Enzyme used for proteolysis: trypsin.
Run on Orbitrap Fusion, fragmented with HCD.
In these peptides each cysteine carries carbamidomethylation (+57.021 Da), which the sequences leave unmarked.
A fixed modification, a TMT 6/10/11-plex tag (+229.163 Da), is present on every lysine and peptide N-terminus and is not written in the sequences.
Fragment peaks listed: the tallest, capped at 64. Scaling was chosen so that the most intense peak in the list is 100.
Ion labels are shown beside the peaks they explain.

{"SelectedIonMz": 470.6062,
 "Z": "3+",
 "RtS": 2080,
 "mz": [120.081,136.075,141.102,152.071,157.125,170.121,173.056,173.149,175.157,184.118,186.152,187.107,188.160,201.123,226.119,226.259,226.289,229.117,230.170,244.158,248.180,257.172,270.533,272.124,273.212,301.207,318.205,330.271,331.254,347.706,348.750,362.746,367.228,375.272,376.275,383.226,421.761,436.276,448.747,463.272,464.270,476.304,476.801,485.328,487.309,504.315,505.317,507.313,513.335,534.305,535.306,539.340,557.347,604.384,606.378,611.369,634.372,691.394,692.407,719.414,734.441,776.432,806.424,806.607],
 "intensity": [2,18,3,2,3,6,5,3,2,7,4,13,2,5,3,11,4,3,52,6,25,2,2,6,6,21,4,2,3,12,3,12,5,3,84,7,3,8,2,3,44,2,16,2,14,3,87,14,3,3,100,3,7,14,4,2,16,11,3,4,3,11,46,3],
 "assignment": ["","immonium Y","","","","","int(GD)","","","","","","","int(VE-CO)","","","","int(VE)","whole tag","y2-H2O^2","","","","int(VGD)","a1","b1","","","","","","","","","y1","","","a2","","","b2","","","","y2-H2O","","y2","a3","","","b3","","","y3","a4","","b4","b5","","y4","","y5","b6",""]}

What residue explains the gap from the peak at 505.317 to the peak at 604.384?
A difference of 99.067 is observed; it matches valine (V), residue mass 99.068.

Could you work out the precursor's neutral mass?
M = (m/z − 1.00728) × 3 = 1408.797 Da.

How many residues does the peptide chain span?
It contains 9 residues.

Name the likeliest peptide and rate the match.
AYAVGDVEK [firm]